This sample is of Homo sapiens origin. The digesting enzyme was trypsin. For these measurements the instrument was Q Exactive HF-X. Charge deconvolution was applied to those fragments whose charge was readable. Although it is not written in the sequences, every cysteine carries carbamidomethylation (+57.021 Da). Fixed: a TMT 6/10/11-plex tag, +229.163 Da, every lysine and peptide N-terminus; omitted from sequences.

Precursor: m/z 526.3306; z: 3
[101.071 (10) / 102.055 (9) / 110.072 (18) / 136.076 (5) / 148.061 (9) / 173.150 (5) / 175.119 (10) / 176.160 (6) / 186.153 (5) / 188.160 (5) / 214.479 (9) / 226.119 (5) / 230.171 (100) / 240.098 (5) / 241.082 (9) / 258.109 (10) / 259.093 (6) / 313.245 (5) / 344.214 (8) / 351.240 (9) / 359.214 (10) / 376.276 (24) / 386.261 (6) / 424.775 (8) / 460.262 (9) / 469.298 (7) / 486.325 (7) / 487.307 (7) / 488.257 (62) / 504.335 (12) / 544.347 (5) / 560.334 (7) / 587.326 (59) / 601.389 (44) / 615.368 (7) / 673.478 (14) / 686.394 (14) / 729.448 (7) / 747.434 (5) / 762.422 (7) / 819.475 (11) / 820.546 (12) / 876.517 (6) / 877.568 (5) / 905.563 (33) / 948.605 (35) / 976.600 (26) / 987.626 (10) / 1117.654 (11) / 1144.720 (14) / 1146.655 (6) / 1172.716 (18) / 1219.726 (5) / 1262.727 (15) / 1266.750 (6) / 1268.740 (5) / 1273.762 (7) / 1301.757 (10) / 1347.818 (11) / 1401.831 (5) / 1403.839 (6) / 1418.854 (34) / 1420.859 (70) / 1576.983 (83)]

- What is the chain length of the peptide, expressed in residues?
  Its length is 8 residues.

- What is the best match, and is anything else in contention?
  NKFGAPQK
Confidence in the match: almost certain

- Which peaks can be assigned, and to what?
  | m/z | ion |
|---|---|
| 376.276 | y1+ |
| 504.335 | y2+ |
| 601.389 | y3+ |
| 729.448 | y5+ |
| 876.517 | y6+ |
| 344.214 | b1+ |
| 351.240 | b2++ |
| 424.775 | b3++ |
| 905.563 | b4+ |
| 976.600 | b5+ |
| 486.325 | y2-H2O+ |
| 487.307 | y2-NH3+ |
| 673.478 | a2+ |
| 820.546 | a3+ |
| 877.568 | a4+ |
| 948.605 | a5+ |
| 1576.983 | p+ |
| 226.119 | GAP internal |
| 101.071 | immonium Q |
| 230.171 | whole tag |